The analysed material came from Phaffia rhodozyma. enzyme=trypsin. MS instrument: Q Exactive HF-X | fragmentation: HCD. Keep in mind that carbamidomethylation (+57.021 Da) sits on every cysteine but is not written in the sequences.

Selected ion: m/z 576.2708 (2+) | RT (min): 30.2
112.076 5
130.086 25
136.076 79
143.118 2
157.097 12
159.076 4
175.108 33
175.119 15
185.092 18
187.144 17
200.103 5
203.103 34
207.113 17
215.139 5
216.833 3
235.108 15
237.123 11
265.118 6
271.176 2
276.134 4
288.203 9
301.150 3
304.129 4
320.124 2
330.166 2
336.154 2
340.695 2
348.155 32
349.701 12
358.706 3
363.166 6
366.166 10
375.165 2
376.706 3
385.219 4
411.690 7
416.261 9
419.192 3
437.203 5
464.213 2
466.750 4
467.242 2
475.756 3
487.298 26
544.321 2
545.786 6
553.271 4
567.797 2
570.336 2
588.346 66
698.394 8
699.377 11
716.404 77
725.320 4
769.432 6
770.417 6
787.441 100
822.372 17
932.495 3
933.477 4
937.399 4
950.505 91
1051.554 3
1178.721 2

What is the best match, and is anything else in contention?
TLDPGDSQYR
Confidence: 99%

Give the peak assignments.
136.076 (imm. Y); 175.119 (y1); 187.144 (a2); 215.139 (b2); 330.166 (b3); 363.166 (y6²⁺); 411.690 (y7²⁺); 553.271 (y4); 725.320 (y6); 822.372 (y7); 937.399 (y8)
Apparently also in the isolation window: TTYAQTAQIR [z=2] - 203.103 (b2); 288.203 (y2); 366.166 (b3); 416.261 (y3); 437.203 (b4); 487.298 (y4); 588.346 (y5); 716.404 (y6); 787.441 (y7); 950.505 (y8); 1051.554 (y9)